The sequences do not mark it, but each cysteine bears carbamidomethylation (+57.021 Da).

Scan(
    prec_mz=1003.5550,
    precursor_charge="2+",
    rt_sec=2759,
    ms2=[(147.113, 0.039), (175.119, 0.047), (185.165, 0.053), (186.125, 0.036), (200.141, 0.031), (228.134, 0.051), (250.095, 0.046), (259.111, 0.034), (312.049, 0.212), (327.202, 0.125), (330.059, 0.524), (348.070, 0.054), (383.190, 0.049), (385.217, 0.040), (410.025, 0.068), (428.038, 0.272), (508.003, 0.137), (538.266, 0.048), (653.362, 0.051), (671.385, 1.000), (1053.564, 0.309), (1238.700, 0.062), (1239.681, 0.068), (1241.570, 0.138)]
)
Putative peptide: LVNLEQAGKPVADPASLQR - 0.90
Formula: C87H148N26O28; Theoretical neutral mass: 2005.0956 Da; Matched intensity: 50%; Backbone bonds with an ion: 4 of 18; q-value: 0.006; Residues whose order the peaks leave open: L1-N3, L4-K9, P10-D13, P14-Q18
Peak assignments: 175.119 = y1 +R; 671.385 = y6; 1053.564 = y10; 327.202 = b3 +LVN; 185.165 = a2; 186.125 = int GK; 200.141 = int NL-CO; 228.134 = int NL; 383.190 = int PVAD; 385.217 = int QAGK

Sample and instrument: This one is from Klebsiella pneumoniae. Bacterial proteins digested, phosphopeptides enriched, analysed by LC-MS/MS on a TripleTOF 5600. Protein cleavage by trypsin. Instrument | TripleTOF 5600.